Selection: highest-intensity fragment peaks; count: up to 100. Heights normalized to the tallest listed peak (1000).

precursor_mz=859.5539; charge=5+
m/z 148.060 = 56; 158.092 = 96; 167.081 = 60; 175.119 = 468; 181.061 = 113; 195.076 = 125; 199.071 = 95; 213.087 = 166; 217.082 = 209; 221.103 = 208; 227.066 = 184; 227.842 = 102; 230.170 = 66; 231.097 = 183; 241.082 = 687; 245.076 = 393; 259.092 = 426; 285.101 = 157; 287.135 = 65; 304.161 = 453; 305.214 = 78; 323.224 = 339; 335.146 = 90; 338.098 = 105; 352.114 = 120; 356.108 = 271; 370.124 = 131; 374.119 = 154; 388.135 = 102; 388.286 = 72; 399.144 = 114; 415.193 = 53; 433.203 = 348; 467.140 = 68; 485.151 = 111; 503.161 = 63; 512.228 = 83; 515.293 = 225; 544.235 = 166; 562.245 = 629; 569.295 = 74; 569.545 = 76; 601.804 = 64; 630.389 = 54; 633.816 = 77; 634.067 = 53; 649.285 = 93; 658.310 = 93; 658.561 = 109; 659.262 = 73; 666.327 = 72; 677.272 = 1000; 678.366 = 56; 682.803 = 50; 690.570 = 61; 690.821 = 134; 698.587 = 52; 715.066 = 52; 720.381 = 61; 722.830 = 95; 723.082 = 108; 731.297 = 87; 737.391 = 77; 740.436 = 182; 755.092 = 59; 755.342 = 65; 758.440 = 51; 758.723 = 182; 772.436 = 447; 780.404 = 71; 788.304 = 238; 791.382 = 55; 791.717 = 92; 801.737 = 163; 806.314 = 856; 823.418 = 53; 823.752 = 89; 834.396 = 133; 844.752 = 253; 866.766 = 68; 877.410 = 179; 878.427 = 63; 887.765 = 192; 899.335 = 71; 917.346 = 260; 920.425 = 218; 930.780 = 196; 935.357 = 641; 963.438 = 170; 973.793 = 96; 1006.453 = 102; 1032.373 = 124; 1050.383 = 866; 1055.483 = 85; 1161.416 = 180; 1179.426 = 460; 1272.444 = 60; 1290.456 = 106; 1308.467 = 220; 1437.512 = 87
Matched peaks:
mz,ion
175.119,y1 +R
304.161,y2 +E
433.203,y3 +E
562.245,y4 +E
677.272,y5 +D
806.314,y6 +E
935.357,y7 +E
1050.383,y8 +D
1179.426,y9 +E
1308.467,y10 +E
1437.512,y11 +E
772.436,b8²⁺
515.293,b8³⁺
158.092,y1-NH3
287.135,y2-NH3
415.193,y3-H2O
544.235,y4-H2O
659.262,y5-H2O
788.304,y6-H2O
917.346,y7-H2O
1032.373,y8-H2O
1161.416,y9-H2O
1290.456,y10-H2O
217.082,int(DE-CO)
227.066,int(DE-H2O)
231.097,int(EE-CO)
241.082,int(EE-H2O)
245.076,int(DE)
259.092,int(EE)
356.108,int(DEE-H2O)
370.124,int(EEE-H2O)
374.119,int(DEE)
388.135,int(EEE)
503.161,int(DEEE)
305.214,cleaved tag
Top hit: [+304.2071]-M[+15.9949]HNLHGTK[+304.2071]PPPS[+79.9663]EGS[+79.9663]DEEEEEEDEEDEEER, 0.85
Mods: a TMTpro tag on the N-terminus, oxidation on M1, a TMTpro tag on K8, phosphorylation on S12 and phosphorylation on S15
Chemical formula: C156[13C]14H261N41[15N]4O78P2S
Calculated monoisotopic mass: 4292.7387 Da
Explained intensity: 62%
Bonds covered: 12 of 29
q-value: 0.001
Order taken from the database: M1-K8, P9-E19

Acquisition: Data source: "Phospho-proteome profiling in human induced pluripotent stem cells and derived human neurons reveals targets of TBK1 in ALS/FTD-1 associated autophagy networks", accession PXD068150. The sample derives from Homo sapiens. Conditions of this sample: method: TMTpro 18-plex, Orbitrap HCD MS2. Digestion protease: trypsin. Frag. method: HCD.